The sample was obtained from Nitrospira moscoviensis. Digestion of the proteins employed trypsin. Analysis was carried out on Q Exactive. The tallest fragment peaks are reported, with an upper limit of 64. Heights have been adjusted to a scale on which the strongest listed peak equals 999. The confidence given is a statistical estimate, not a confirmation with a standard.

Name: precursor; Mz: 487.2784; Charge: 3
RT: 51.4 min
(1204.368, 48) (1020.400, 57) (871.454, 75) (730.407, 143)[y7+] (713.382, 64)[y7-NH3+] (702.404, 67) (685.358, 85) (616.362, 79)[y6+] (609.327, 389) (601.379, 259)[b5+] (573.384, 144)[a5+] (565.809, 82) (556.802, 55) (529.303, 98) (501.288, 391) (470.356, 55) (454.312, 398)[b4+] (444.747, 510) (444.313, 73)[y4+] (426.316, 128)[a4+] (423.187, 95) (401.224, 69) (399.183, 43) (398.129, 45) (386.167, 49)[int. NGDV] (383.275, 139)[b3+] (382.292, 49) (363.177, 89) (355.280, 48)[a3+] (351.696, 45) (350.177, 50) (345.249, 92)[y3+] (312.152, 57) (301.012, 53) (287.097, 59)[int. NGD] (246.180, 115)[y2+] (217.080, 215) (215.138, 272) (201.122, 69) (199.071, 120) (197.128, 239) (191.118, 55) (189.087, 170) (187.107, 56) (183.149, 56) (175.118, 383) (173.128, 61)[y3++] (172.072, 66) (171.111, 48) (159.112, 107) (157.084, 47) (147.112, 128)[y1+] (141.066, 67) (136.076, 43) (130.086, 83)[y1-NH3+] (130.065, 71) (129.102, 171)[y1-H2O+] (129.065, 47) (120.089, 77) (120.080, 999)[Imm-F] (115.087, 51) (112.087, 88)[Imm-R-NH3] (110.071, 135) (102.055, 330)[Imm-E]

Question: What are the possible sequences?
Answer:
- RIIAFENGDVVVK, 99%

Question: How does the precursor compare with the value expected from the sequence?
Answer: The m/z calculates to 487.2804, so the error is -4.2 ppm.

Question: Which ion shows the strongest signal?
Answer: m/z 120.080 corresponds to Imm-F, i.e. the immonium ion of phenylalanine.

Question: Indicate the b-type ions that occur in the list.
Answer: b3, b4 and b5.

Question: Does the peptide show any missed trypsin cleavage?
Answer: The sequence shows 1: after R1.